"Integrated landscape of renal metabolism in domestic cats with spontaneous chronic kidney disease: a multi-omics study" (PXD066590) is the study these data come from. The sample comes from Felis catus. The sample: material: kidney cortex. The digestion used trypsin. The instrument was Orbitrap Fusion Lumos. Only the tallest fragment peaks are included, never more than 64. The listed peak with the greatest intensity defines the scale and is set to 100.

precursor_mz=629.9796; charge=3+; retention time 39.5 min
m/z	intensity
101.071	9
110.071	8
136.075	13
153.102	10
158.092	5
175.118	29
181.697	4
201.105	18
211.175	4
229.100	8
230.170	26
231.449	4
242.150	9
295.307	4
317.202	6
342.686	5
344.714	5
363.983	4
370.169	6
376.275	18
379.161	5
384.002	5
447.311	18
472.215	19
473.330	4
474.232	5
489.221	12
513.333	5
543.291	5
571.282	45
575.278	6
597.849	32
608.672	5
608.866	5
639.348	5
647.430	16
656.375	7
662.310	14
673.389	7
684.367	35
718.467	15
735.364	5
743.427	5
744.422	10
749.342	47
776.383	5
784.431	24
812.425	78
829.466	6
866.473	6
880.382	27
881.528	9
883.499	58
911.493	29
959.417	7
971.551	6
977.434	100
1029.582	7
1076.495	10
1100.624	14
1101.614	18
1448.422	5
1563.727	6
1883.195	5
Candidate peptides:
1. RGEEVLQVPMSSTSPDR (0.99)
Elemental formula: C77H130N24O29S | Theoretical neutral mass: 1886.9156 Da | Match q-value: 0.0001 | Observed mass: 1886.917 Da
Matched peaks:
Imm-Q: 101.07
y1-NH3: 158.09
y1: 175.12
internal PM-CO: 201.11
internal PM: 229.10
internal LQ: 242.15
b6 2+: 342.69
y3-NH3: 370.17
b4: 472.22
y4: 474.23
y9 2+: 489.22
a5: 543.29
b5: 571.28
y5: 575.28
a6: 656.38
y6: 662.31
b6: 684.37
y7: 749.34
a7: 784.43
b7: 812.43
y8: 880.38
a8: 883.50
b8: 911.49
y9-H2O: 959.42
y9: 977.43
y10: 1076.50